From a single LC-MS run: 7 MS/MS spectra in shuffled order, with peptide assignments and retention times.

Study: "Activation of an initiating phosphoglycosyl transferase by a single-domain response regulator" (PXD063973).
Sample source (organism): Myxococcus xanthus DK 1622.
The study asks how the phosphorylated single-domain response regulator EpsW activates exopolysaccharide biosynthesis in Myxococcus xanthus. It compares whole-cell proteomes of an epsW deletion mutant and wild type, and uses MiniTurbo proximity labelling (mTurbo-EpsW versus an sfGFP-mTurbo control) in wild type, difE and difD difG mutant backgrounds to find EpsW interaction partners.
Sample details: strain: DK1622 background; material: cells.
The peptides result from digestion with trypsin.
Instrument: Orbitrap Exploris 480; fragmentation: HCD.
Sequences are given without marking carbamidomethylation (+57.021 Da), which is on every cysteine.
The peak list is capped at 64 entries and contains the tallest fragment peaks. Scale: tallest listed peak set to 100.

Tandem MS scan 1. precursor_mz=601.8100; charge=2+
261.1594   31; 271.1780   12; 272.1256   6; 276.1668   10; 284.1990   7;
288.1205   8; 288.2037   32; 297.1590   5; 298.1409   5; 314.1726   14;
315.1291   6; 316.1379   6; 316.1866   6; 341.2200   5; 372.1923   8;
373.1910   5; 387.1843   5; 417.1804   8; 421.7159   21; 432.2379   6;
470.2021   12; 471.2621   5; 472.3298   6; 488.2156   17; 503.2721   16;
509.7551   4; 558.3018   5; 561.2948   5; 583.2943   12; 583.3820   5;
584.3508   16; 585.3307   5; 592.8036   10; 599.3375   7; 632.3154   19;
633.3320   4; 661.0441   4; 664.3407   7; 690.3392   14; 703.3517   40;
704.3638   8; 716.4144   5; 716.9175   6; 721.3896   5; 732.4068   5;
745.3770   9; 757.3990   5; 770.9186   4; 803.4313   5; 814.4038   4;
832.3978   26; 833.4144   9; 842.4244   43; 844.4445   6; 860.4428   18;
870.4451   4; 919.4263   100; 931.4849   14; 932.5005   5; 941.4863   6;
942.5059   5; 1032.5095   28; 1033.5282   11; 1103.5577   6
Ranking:
1) VAISEAEAAWR | 0.99
Labelled peaks: 272.1256: internal AEA, 284.1990: b3, 288.1205: internal SEA, 432.2379: y3, 503.2721: y4, 592.8036: precursor-H2O 2+, 632.3154: y5, 703.3517: y6, 832.3978: y7, 842.4244: b9, 919.4263: y8, 1032.5095: y9, 1103.5577: y10
Eluted at 22.8 min

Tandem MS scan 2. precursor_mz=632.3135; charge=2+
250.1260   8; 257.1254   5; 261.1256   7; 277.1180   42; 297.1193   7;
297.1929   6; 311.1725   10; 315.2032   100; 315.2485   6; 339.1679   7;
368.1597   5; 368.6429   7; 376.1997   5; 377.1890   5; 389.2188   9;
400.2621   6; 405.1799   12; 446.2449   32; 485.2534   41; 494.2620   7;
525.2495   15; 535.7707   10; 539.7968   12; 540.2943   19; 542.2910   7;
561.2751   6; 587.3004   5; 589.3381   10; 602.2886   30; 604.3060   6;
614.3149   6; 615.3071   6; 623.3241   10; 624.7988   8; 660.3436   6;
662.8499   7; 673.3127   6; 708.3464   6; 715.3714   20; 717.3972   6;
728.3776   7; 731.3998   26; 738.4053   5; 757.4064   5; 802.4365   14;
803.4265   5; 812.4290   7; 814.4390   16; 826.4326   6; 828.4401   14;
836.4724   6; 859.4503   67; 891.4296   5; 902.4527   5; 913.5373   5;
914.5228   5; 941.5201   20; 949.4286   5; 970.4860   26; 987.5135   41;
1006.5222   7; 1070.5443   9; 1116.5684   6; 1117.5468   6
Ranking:
1) FEQGAVWMPAK | 0.99
Labelled peaks: 257.1254: internal QGA, 277.1180: b2, 297.1929: y3-H2O, 315.2032: y3, 377.1890: a3, 405.1799: b3, 446.2449: y4, 494.2620: y9 2+, 615.3071: y5-NH3, 731.3998: y6, 802.4365: y7, 859.4503: y8, 949.4286: b8, 970.4860: y9-NH3, 987.5135: y9, 1116.5684: y10
Probable second peptide in the scan: AFRPDAVAIHVLPESGGR, charge 3, m/z 631.34; its peaks: 587.3004: b5, 602.2886: y6, 757.4064: b7, 828.4401: b8, 941.5201: b9
Eluted at 24.5 min

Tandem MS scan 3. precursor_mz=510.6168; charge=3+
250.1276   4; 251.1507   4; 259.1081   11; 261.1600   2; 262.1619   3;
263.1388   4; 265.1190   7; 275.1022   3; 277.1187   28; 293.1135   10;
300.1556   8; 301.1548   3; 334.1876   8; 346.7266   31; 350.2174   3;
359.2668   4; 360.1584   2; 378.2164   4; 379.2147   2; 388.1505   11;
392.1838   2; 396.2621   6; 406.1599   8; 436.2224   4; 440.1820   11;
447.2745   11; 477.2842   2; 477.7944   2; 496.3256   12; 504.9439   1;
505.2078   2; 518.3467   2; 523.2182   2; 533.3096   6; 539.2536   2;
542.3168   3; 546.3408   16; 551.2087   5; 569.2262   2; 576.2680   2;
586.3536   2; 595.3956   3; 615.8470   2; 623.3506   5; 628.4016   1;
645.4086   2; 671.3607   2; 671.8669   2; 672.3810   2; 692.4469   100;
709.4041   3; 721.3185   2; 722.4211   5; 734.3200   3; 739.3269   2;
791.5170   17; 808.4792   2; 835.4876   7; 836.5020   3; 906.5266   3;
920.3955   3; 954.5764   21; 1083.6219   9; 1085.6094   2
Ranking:
1) GLEFEYVPVHLVK | 0.99
Labelled peaks: 251.1507: internal HL, 259.1081: internal EF-H2O, 263.1388: internal YV, 265.1190: internal EY-CO, 275.1022: internal EY-H2O, 277.1187: internal EF, 293.1135: internal EY, 300.1556: b3, 334.1876: internal PVH, 346.7266: y6 2+, 350.2174: internal VHL, 359.2668: y3, 388.1505: internal EFE-H2O, 392.1838: internal EYV, 396.2621: y7 2+, 406.1599: internal EFE, 440.1820: internal FEY, 447.2745: internal PVHL, 477.7944: y8 2+, 496.3256: y4, 504.9439: precursor-NH3 3+, 533.3096: y9-H2O 2+, 539.2536: internal FEYV, 542.3168: y9 2+, 546.3408: internal PVHLV, 569.2262: internal EFEY, 576.2680: b5, 595.3956: y5, 615.8470: y10 2+, 671.3607: y11-H2O 2+, 671.8669: y11-H2O 2+ M+1, 692.4469: y6, 721.3185: b6-H2O, 739.3269: b6, 791.5170: y7, 954.5764: y8, 1083.6219: y9
Eluted at 30.6 min

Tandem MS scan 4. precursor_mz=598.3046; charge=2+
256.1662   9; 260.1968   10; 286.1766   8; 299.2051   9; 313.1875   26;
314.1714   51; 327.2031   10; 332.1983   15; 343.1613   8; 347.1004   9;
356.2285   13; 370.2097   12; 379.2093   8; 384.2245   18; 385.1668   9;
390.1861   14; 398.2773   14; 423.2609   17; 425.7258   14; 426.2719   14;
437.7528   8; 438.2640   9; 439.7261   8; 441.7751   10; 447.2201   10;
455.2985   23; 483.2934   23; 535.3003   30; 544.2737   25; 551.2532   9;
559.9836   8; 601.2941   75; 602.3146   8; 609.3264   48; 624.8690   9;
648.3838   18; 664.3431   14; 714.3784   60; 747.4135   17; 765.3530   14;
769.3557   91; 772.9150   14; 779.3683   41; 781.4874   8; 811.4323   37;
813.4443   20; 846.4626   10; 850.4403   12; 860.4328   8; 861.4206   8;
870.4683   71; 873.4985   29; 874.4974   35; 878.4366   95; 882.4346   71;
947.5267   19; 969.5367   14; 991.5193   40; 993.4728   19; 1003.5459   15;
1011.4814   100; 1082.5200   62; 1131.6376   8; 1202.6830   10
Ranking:
1) LAELCGEYLK | 0.99
Labelled peaks: 260.1968: y2, 286.1766: a3, 314.1714: b3, 347.1004: internal CGE, 423.2609: y3, 609.3264: y5, 769.3557: y6, 882.4346: y7, 993.4728: y8-H2O, 1011.4814: y8, 1082.5200: y9
Probable second peptide in the scan: VM[Oxidation]NEVAKEPQLGVFGR, charge 3, m/z 597.31; its peaks: 379.2093: y3, 535.3003: y5, 648.3838: y6, 873.4985: y8
Eluted at 22.7 min

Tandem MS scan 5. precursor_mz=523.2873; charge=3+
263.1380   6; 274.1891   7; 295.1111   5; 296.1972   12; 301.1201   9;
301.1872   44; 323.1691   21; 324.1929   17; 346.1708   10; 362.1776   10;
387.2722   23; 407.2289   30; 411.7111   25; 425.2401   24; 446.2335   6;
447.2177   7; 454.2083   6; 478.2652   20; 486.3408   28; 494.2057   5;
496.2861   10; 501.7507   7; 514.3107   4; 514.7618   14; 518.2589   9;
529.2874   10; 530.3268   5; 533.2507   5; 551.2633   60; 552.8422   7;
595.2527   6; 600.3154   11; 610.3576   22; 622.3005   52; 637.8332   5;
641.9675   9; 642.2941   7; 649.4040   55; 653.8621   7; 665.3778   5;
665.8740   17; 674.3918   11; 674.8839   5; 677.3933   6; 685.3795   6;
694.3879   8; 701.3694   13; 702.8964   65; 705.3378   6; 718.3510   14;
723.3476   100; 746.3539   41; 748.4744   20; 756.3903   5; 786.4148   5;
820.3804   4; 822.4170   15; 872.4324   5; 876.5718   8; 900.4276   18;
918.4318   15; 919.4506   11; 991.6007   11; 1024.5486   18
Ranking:
1) YGQDLDKVYVLVR | 0.99
Labelled peaks: 274.1891: y2, 387.2722: y3, 486.3408: y4, 533.2507: b9-NH3 2+, 552.8422: y9 2+, 610.3576: y10 2+, 649.4040: y5, 665.3778: y11-H2O 2+, 665.8740: y11-NH3 2+, 674.3918: y11 2+, 694.3879: y12-NH3 2+, 702.8964: y12 2+, 748.4744: y6, 820.3804: b7, 876.5718: y7, 919.4506: b8, 991.6007: y8
Eluted at 26.2 min

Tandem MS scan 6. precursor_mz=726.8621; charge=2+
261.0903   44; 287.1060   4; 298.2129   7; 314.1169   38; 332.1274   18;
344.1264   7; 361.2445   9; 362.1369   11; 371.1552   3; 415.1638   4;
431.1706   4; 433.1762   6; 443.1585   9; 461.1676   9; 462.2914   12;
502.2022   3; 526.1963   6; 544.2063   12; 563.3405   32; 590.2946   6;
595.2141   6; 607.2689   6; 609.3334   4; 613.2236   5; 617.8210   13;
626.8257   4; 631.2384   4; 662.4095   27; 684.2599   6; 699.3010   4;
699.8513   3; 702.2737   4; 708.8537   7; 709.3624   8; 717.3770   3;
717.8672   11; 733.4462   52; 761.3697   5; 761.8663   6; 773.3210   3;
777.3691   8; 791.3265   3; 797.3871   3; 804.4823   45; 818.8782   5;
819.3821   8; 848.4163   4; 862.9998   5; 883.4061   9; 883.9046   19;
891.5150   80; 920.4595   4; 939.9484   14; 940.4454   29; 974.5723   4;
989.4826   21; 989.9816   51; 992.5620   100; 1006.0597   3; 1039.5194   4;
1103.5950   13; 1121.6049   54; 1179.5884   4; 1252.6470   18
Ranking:
1) EAMETSAAVTTLTK | 0.90
Labelled peaks: 261.0903: internal ME, 314.1169: b3-H2O, 332.1274: b3, 344.1264: internal MET-H2O, 361.2445: y3, 362.1369: internal MET, 433.1762: a4, 443.1585: b4-H2O, 461.1676: b4, 462.2914: y4, 544.2063: b5-H2O, 563.3405: y5, 617.8210: y12-H2O 2+, 626.8257: y12 2+, 631.2384: b6-H2O, 662.4095: y6, 702.2737: b7-H2O, 717.8672: precursor-H2O 2+, 733.4462: y7, 773.3210: b8-H2O, 791.3265: b8, 804.4823: y8, 891.5150: y9, 992.5620: y10, 1103.5950: y11-H2O, 1121.6049: y11, 1252.6470: y12
Eluted at 20.4 min

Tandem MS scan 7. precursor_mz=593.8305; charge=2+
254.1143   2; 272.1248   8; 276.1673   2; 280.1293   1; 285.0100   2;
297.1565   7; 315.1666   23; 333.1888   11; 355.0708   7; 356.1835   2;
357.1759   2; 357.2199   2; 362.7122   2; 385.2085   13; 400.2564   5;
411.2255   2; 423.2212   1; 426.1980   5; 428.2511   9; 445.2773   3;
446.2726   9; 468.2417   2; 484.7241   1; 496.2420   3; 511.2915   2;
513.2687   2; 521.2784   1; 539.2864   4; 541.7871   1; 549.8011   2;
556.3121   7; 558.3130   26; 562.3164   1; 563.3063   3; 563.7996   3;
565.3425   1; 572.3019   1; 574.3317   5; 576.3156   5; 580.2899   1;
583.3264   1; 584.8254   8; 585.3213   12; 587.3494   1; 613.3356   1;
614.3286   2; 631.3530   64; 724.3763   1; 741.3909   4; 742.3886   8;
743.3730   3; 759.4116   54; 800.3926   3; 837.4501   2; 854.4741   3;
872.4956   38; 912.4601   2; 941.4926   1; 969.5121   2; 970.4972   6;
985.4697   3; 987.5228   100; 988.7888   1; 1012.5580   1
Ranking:
1) AKDLQGQLSAR | 0.99
Labelled peaks: 297.1565: b3-H2O, 315.1666: b3, 333.1888: y3, 357.1759: internal DLQ, 400.2564: a4, 411.2255: b4-NH3, 428.2511: b4, 446.2726: y4, 539.2864: b5-NH3, 549.8011: y10-NH3 2+, 556.3121: b5, 558.3130: y10 2+, 574.3317: y5, 584.8254: precursor-H2O 2+, 585.3213: precursor-NH3 2+, 613.3356: b6, 614.3286: y6-NH3, 631.3530: y6, 741.3909: b7, 742.3886: y7-NH3, 759.4116: y7, 837.4501: b8-NH3, 854.4741: b8, 872.4956: y8, 969.5121: y9-H2O, 970.4972: y9-NH3, 987.5228: y9
Eluted at 11.8 min